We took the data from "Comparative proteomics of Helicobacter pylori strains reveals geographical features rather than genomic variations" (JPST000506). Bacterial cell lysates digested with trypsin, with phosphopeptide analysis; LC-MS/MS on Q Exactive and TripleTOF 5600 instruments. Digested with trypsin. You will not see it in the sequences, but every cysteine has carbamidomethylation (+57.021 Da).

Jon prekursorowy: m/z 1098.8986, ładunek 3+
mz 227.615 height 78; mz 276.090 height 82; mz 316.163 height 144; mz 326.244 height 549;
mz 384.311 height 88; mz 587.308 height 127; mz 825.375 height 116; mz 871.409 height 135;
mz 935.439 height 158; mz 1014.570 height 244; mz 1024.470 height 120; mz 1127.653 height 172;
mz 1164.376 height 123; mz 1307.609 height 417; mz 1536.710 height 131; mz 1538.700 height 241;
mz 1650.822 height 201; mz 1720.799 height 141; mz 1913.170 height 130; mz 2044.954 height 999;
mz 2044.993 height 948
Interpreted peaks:
* 587.308 = y4
* 935.439 = y7 +ANY
* 1307.609 = y11
* 1536.710 = y13 +ND
* 825.375 = y14++ +L
* 1720.799 = y15 +A
* 2044.993 = y18 +PNL
* 326.244 = b3 +LVI
Best candidate: LVIVSFTDYVLPNLALNDGSLDANYFQHR
Confidence: 90%
Other contenders: n/a
Mods: none
Formula: C151H228N38O45
Mass error: +0.6 ppm
Explained intensity: 48%
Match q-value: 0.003
Measured neutral mass: 3293.674 Da